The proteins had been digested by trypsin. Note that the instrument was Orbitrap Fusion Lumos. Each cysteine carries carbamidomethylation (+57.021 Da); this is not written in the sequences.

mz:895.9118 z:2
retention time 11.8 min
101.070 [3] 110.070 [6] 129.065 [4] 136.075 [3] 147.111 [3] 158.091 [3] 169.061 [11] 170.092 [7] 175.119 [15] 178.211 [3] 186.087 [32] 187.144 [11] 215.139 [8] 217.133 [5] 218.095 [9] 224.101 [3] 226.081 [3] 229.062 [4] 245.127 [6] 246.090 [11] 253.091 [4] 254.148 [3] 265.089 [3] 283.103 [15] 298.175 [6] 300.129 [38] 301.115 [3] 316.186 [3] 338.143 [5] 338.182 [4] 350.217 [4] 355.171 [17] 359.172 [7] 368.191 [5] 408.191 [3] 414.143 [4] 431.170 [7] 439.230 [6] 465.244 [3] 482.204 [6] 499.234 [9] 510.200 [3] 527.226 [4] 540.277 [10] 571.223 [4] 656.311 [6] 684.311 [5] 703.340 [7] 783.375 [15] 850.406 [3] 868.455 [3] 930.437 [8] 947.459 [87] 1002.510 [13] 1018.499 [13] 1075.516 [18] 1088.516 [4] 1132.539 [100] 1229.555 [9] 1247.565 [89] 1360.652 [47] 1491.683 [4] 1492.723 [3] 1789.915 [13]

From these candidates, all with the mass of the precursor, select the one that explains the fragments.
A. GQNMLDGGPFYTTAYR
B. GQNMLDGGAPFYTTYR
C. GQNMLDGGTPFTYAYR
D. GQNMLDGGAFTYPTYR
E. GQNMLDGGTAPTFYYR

Answer: B
The matched b and y ions number 11 for A, 16 for B, 11 for C, 13 for D and 11 for E.

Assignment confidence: firm
Labelled peaks: 101.070 is imm(Q); 129.065 is int. GA; 136.075 is imm(Y); 158.091 is a2; 169.061 is b2-NH3; 175.119 is y1; 186.087 is b2; 217.133 is int. PF-CO; 218.095 is int. NM-CO; 245.127 is int. PF; 246.090 is int. NM; 283.103 is b3-NH3; 300.129 is b3; 301.115 is int. DGGA; 338.182 is y2; 359.172 is int. NML; 408.191 is int. PFY; 414.143 is b4-NH3; 431.170 is b4; 439.230 is y3; 527.226 is b5-NH3; 540.277 is y4; 703.340 is y5; 850.406 is y6; 930.437 is y7-NH3; 947.459 is y7; 1018.499 is y8; 1075.516 is y9; 1132.539 is y10; 1229.555 is y11-H2O; 1247.565 is y11; 1360.652 is y12; 1491.683 is y13